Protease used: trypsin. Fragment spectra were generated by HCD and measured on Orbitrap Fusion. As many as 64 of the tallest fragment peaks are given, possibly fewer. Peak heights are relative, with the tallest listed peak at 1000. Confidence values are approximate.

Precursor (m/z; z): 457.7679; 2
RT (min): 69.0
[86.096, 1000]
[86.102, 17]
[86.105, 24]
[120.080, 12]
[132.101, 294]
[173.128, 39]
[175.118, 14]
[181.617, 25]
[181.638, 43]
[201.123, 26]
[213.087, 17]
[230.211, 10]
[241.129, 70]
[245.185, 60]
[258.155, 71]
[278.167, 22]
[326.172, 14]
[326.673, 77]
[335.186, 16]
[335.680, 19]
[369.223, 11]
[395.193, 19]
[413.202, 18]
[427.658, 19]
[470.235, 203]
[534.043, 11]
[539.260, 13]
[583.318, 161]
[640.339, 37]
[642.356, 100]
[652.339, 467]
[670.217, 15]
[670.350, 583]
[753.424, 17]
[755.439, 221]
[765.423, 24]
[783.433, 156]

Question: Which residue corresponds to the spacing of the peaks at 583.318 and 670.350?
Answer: The separation is 87.032, consistent with serine (S) at residue mass 87.032.

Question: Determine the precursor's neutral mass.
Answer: Subtract 1.00728 from the m/z and multiply the result by 2: 913.521 Da.

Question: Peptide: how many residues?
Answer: 8 residues.

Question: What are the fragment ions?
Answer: {"86.096": "imm. L/I", "132.101": "y1+", "173.128": "internal LS-CO", "201.123": "internal LS", "213.087": "internal PD", "241.129": "b2-NH3+", "245.185": "y2+", "258.155": "b2+", "326.172": "internal PDL", "326.673": "b6-H2O++", "335.680": "b6++", "413.202": "internal PDLS", "470.235": "b4+", "583.318": "b5+", "642.356": "a6+", "652.339": "b6-H2O+", "670.350": "b6+", "755.439": "a7+", "765.423": "b7-H2O+", "783.433": "b7+"}

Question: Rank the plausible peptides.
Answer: TRPDLSIL, almost certain, 98%

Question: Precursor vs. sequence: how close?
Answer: Since the calculated m/z is 457.7689, the error works out to -2.2 ppm.

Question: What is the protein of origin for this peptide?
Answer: Serine/threonine-protein kinase STN8, chloroplastic (STN8, Q9LZV4), residues 433 to 440 (not unique: other genes encoding it, 3).

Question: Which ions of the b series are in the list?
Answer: b2, b4, b5, b6 and b7.

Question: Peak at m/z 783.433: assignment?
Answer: m/z: 783.433 | Ion: b7+ | Description: the first 7 residues (TRPDLSI), charge 1+